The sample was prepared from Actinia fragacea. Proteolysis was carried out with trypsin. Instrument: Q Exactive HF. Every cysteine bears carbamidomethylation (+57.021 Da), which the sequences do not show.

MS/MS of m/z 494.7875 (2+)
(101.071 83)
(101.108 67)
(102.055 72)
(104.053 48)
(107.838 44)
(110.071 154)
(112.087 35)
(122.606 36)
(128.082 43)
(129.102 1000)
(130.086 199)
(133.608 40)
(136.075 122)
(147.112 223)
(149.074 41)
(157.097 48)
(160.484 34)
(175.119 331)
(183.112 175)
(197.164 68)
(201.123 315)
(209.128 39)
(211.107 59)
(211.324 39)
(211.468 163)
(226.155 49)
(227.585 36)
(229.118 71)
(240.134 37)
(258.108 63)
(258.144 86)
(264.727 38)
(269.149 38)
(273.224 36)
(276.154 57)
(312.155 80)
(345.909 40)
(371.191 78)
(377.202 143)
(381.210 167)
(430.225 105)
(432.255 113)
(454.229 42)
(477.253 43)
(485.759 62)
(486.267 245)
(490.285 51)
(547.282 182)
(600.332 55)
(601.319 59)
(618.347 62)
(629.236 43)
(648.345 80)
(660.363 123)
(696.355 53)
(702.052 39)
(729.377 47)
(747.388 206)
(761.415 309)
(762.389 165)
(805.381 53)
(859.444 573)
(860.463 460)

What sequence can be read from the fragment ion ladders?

The precursor appears at m/z 494.7875 with charge 2+; its neutral mass is 987.560 Da.

Reading the y ions from the C-terminus, with water plus a proton (19.018) as the start:
y1 147.112: +128.094 = K
y2 276.154: +129.042 = E
y3 377.202: +101.048 = T
y4 490.285: +113.083 = L/I
y5 618.347: +128.062 = Q
y6 747.388: +129.041 = E
y7 860.463: +113.075 = L/I
Going from the last y ion to the whole peptide (MH+): 128.10 = K

Match = KLEQITEK, mass (calc.) = 987.560 Da. The steps do not tell L from I, so the letters chosen there are not shown by the ladders.

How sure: high
Assigned peaks: 101.071 (immonium Q), 101.108 (a1), 102.055 (immonium E), 129.102 (y1-H2O), 130.086 (y1-NH3), 147.112 (y1), 258.144 (y2-H2O), 276.154 (y2), 371.191 (int LEQ), 377.202 (y3), 486.267 (precursor-NH3++), 490.285 (y4), 600.332 (y5-H2O), 601.319 (y5-NH3), 618.347 (y5), 729.377 (y6-H2O), 747.388 (y6), 860.463 (y7)